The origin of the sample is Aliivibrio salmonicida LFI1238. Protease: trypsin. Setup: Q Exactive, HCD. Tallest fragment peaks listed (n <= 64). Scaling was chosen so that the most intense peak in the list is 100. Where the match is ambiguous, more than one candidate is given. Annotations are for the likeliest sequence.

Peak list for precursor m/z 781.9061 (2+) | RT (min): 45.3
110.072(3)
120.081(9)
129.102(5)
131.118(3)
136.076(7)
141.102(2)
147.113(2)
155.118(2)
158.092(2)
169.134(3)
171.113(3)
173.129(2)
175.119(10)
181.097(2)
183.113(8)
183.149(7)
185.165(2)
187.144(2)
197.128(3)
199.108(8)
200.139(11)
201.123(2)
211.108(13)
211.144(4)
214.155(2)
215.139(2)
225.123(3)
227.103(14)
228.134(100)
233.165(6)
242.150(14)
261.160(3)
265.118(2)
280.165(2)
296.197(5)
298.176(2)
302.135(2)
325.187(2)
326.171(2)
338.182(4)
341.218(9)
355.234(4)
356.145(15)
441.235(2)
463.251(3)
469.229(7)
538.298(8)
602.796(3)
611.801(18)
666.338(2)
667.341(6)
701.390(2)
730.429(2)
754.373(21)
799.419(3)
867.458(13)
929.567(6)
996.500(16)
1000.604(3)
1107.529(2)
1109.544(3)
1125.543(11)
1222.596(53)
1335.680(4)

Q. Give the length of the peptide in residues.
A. 13 residues long.

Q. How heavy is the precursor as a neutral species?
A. First m/z − 1.00728, then × 2: 1561.798 Da.

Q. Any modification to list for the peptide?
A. Nope.

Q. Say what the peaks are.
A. 228.134 -> b2; 1222.596 -> y10; 754.373 -> y6; 611.801 -> y10^2; 996.500 -> y8; 356.145 -> int PEE; 227.103 -> int PE; 867.458 -> y7; 211.108 -> b2-NH3; 200.139 -> a2; 1125.543 -> y9; 175.119 -> y1; 341.218 -> b3; 199.108 -> int PE-CO; 183.113 -> int IS-H2O; 538.298 -> y4; 136.076 -> immonium Y; 183.149 -> int LP-CO; 469.229 -> int LPEE; 667.341 -> y5; 211.144 -> int LP; 338.182 -> y2; 1335.680 -> y11; 602.796 -> y10-H2O^2; 173.129 -> int IS-CO; 201.123 -> int IS; 325.187 -> int NLP; 1107.529 -> y9-H2O; 158.092 -> y1-NH3

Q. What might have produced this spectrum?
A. INLPEEISESIYR [0.99]

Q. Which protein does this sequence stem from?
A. Protein HflC (hflC, B6EMQ4), residues 174 to 186.

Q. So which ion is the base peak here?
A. At m/z 228.134: b2, corresponding to the first 2 residues (IN), charge 1+.